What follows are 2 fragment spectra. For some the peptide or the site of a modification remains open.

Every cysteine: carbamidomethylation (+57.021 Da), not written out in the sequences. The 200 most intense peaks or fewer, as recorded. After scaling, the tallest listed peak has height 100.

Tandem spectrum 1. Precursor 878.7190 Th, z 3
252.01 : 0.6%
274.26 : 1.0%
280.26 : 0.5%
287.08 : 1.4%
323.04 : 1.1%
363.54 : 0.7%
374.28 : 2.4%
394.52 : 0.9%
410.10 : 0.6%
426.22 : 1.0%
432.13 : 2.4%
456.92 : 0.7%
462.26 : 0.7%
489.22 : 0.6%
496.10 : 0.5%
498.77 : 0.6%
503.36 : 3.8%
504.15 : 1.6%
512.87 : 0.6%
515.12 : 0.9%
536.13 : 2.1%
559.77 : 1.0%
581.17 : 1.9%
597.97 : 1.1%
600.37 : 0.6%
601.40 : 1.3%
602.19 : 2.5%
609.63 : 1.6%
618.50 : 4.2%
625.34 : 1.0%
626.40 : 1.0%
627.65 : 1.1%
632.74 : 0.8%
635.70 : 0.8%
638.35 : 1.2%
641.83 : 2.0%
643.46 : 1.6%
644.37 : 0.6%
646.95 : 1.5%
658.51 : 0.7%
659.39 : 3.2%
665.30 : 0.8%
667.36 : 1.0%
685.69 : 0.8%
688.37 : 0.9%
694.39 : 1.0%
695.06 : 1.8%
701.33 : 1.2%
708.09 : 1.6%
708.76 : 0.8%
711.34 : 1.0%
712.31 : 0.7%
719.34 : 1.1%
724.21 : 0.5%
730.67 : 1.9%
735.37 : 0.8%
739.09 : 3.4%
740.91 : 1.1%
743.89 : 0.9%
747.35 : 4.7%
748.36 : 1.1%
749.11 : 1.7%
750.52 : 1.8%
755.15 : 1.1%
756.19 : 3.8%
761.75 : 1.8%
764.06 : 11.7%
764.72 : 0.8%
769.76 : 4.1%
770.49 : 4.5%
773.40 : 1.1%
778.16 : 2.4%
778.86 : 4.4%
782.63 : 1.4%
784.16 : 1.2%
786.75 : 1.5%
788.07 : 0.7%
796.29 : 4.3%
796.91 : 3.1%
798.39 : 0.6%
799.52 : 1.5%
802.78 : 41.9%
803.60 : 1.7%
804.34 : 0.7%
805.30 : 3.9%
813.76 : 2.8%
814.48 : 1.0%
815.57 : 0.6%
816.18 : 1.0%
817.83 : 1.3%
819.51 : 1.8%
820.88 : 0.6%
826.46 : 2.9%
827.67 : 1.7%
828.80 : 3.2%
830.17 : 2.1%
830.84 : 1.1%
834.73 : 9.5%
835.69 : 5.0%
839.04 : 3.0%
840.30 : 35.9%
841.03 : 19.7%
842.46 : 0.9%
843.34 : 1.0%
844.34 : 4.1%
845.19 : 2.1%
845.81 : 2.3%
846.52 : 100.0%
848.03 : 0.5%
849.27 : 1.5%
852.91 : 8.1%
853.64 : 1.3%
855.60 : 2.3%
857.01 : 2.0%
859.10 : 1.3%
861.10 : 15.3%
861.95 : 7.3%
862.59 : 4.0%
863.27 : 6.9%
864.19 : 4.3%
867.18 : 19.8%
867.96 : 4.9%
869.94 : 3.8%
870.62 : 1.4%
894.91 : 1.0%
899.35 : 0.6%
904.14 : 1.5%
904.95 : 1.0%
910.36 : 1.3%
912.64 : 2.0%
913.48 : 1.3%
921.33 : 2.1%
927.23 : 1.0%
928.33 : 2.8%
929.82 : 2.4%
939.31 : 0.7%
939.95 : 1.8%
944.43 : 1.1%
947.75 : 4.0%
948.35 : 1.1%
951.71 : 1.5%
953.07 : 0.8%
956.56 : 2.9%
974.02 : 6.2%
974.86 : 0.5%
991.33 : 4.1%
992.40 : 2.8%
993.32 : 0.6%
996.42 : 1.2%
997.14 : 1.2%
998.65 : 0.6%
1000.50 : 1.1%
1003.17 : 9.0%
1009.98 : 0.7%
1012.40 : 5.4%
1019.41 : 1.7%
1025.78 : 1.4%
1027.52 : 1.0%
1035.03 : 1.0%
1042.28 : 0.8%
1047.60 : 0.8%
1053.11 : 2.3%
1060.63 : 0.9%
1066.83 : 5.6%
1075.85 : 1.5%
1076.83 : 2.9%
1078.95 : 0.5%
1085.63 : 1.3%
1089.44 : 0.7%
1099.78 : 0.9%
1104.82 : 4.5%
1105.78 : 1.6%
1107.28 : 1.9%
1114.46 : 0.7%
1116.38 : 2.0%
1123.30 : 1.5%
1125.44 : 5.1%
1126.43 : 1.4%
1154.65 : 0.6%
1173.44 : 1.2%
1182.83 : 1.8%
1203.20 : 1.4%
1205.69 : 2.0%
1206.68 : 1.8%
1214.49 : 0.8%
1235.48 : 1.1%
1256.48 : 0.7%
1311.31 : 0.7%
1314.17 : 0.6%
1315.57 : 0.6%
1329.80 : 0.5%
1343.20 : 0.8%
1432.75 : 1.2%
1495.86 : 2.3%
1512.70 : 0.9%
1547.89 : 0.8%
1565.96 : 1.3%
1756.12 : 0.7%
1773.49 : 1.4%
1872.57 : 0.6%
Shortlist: {"NDGVKESS[Phospho]ESTNTTIEDEDTKVR": 0.30, "NDGVKESSES[Phospho]TNTTIEDEDTKVR": 0.30, "NDGVKES[Phospho]SESTNTTIEDEDTKVR": 0.25, "NDGVKESSESTNT[Phospho]TIEDEDTKVR": 0.05}
Positional isomers that this scan does not fully resolve.
Assignments under the best match:
  374.28 y6^2
  503.36 y4
  618.50 y5
  747.35 y6
  748.36 y6+i
  802.78 y21^3
  834.73 y22-18^3
  841.03 y22^3
  846.52 prec-98^3
  862.59 y7
  928.33 b9-98
  947.75 y17-98^2
  991.33 y8
  992.40 y8+i
  1205.69 y10
  1206.68 y10+i

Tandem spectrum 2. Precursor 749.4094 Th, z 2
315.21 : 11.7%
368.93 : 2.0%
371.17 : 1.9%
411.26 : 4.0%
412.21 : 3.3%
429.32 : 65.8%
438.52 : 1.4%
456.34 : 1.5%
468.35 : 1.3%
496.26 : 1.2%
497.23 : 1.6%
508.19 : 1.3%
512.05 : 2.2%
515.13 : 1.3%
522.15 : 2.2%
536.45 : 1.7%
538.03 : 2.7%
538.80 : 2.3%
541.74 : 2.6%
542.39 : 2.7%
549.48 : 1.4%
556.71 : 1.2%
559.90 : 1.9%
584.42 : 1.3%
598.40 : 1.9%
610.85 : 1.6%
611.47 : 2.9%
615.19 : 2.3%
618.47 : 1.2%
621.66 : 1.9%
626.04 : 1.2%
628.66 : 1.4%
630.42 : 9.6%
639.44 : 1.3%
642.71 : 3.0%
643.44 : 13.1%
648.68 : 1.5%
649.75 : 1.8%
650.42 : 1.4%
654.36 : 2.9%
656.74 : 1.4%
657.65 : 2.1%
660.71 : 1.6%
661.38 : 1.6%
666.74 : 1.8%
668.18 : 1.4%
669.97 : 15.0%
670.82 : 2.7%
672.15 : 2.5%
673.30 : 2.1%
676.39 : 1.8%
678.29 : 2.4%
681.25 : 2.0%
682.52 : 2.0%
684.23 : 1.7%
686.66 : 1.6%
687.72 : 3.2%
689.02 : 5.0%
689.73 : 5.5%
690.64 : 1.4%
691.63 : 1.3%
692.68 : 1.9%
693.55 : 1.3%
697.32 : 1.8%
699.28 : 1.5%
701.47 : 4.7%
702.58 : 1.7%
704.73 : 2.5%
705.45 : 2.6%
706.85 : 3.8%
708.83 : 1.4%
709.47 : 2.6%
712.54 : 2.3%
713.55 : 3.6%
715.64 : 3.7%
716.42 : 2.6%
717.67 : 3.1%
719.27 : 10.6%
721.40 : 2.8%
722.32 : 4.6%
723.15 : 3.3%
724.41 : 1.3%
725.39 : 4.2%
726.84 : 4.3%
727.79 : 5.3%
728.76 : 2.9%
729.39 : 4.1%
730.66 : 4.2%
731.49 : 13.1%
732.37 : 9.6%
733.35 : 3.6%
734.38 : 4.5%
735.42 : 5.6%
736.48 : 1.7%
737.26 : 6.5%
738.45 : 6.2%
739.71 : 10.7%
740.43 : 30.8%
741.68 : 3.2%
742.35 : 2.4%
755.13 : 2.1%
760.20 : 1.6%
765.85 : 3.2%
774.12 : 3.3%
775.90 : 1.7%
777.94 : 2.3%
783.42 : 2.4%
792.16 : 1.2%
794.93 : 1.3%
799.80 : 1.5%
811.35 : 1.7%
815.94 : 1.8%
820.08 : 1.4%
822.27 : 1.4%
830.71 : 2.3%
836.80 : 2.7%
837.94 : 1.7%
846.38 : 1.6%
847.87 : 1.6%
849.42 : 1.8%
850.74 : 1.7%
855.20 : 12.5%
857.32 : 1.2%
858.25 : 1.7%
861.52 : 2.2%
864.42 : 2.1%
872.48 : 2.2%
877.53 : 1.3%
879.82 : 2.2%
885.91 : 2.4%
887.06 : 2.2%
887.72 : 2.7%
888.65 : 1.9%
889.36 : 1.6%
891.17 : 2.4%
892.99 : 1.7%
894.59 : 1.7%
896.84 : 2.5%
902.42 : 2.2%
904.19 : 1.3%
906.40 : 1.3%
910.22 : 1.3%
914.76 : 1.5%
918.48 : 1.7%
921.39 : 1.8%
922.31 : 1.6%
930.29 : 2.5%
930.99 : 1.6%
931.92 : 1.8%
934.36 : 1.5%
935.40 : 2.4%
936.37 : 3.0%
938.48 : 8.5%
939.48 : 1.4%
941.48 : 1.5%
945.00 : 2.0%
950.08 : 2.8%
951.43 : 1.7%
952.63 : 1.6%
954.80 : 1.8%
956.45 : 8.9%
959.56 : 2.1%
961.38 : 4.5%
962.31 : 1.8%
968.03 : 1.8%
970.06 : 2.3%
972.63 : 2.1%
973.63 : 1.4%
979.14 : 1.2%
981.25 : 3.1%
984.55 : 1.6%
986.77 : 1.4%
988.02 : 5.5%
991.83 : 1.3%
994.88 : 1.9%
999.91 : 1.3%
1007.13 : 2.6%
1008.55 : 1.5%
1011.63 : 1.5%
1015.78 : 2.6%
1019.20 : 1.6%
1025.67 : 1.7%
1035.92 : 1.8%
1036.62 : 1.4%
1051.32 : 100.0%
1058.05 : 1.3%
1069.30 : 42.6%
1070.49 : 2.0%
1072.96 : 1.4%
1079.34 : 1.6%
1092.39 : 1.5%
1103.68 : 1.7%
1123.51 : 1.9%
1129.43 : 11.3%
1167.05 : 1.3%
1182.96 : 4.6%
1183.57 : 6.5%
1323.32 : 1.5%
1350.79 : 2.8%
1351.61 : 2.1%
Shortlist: {"[Formyl]-NLINQMLTINPAK": 0.90}
Theoretical neutral mass: 1496.8021 Da
Share of listed intensity explained: 28%
Residues the ladder does not order: N1-I3, N4-M6, P11-K13
Assignments:
  315.21 y3
  429.32 y4
  542.39 y5
  643.44 y6
  725.39 b6-17
  740.43 prec-18^2
  742.35 b6
  855.20 b7
  938.48 b8-18
  939.48 b8-18+i
  956.45 b8
  1069.30 b9
  1070.49 b9+i
  1129.43 y10
  1183.57 b10

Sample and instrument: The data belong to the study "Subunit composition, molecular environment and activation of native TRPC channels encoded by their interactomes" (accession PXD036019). Species listed for the study: Mus musculus and Rattus norvegicus. The sample: material: brain plasma membrane-enriched fraction; extract: solubilised in ComplexioLyte CL-91. Proteolysis: trypsin. Expect fragment mass errors of up to 0.5 m/z.